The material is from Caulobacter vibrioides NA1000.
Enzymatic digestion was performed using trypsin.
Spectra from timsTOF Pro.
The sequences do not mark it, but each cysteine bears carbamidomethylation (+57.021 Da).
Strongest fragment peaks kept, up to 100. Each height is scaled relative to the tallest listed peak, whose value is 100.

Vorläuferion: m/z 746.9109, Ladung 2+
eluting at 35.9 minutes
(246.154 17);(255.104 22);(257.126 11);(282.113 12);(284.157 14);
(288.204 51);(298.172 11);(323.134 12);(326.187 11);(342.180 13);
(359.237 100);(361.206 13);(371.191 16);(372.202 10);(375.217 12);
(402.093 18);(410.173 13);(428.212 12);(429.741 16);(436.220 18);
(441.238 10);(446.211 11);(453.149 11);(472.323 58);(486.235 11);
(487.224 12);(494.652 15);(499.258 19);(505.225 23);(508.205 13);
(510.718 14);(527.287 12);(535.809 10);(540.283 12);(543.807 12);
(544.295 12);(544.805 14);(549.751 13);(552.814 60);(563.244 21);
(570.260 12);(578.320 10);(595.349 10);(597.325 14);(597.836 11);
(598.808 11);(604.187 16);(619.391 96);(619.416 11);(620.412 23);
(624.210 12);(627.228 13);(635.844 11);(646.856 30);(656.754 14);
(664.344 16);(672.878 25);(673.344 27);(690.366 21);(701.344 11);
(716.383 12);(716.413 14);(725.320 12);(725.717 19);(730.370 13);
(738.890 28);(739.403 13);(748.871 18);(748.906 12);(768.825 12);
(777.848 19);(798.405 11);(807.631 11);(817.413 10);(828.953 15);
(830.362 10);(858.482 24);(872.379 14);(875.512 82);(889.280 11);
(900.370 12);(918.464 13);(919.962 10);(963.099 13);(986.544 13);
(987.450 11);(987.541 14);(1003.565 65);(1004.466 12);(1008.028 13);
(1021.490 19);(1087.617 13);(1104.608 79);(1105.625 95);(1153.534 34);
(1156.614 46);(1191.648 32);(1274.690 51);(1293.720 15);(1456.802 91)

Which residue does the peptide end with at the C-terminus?
Arginine, i.e. R.

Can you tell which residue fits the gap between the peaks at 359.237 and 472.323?
The gap equals 113.086 and corresponds to leucine or isoleucine (L/I), which has a residue mass of 113.084.

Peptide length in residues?
13 residues in total.

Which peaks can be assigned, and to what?
288.204 y2 +LR, 359.237 y3 +A, 472.323 y4 +L, 619.391 y5 +F, 875.512 y7 +QQ, 1003.565 y8 +Q, 1104.608 y9 +T, 552.814 y9^2, 1191.648 y10 +S, 646.856 y11^2 +T, 690.366 y12^2 +S, 1021.490 b9, 858.482 y7-NH3, 429.741 y7-NH3^2, 986.544 y8-NH3, 543.807 y9-H2O^2, 544.295 y9-NH3^2, 1274.690 y11-H2O, 284.157 b3-H2O, 371.191 b4-H2O, 1004.466 b9-NH3, 987.541 y8-NH3 isotope

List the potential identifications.
LSTSTQQQFLALR, probability 0.99

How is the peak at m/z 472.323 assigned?
It is y4 at m/z 472.323: the last 4 residues (LALR), charge 1+.

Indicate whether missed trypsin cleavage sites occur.
None were missed.